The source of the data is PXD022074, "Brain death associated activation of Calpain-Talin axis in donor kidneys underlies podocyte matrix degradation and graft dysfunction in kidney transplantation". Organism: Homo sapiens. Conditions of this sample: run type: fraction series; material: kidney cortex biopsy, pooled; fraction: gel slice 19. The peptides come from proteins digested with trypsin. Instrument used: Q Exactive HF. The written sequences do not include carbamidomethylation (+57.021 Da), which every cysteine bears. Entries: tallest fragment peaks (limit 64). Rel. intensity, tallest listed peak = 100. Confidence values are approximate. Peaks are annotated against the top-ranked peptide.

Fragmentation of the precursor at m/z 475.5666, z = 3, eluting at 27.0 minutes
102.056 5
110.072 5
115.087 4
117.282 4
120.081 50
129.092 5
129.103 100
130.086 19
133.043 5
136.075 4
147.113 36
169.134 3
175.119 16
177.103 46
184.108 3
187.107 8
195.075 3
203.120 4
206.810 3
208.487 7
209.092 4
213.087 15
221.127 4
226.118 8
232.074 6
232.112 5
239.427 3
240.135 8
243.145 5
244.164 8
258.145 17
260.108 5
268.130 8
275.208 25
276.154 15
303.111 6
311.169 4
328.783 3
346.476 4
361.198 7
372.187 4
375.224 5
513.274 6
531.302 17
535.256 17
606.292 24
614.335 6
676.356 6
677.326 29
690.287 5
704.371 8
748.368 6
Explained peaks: 147.113 y(1), 276.154 y(2), 375.224 y(3), 535.256 y(4), 268.130 y(4)²⁺, 606.292 y(5), 677.326 b(6), 748.368 b(7), 129.103 y(1)-H2O, 130.086 y(1)-NH3, 258.145 y(2)-H2O, 177.103 a(2), 232.074 internal AC, 232.112 internal CV-CO, 243.145 internal NK, 260.108 internal CV, 303.111 internal AAC, 372.187 internal NKE, 102.056 imm(E), 120.081 imm(F), 133.043 imm(C(cam))
Putative IDs:
1. GFNKETAAACVEK - 0.99
Precursor mass error: +1.0 ppm; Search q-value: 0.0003; Source protein: Translin (TSN, Q15631); Organism: Homo sapiens